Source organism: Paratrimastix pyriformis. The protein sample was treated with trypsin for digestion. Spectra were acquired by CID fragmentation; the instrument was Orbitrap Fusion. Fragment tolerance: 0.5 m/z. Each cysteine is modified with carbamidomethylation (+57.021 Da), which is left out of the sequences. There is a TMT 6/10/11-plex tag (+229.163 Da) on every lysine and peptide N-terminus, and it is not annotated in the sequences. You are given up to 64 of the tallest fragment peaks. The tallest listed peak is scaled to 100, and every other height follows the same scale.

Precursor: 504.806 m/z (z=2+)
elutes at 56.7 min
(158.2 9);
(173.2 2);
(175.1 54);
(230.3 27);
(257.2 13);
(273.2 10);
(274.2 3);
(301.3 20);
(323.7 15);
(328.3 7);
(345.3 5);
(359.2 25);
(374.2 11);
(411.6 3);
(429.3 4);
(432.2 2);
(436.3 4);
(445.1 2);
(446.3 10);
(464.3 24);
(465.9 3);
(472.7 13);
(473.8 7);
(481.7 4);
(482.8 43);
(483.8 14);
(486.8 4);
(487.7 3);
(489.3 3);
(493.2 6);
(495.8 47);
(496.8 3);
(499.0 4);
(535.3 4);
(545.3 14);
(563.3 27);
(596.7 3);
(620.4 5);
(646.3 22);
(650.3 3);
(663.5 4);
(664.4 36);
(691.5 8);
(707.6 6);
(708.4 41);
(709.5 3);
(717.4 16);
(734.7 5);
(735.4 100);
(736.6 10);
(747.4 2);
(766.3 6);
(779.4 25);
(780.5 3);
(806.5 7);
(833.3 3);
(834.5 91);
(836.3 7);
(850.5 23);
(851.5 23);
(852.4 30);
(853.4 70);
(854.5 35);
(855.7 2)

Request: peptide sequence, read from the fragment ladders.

For precursor m/z 504.806 and charge 2+: neutral mass 1007.597 Da.

From a start of water plus a proton (19.018), the y ions read from the C-terminal end:
y1 175.1: +156.1 = R
y3 345.3: +170.2 = tentatively A + V, or G + L/I, order unknown
y? 708.4: +363.1 = an unread stretch
The last y ion falls 300.2 short of MH+, which corresponds to A with the terminal +229.16

b ladder as read from the N-terminus, with a proton (1.007) as the base:
b1 301.3: +300.3 = A with the terminal +229.16
b2 464.3: +163.0 = Y
b3 563.3: +99.0 = V
b4 664.4: +101.1 = T
b5 735.4: +71.0 = A
b6 834.5: +99.1 = V
Final b -> MH+ less water: 156.1 = R

Peptide: AYVTAVR | calculated mass: 1007.597 Da.

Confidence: 99%
Fragment matches: y1-NH3 158.2, y1 175.1, y2-NH3 257.2, a1 273.2, b1 301.3, y3 345.3, y4-NH3 429.3, a2 436.3, y4 or b2-H2O 446.3, b2 464.3, p-H2O^2 495.8, a3 535.3, y5 or b3-H2O 545.3, b3 563.3, b4-H2O 646.3, b4 664.4, y6 708.4, y6+i 709.5, b5-H2O 717.4, b5 735.4, b5+i 736.6, a6 806.5, b6 834.5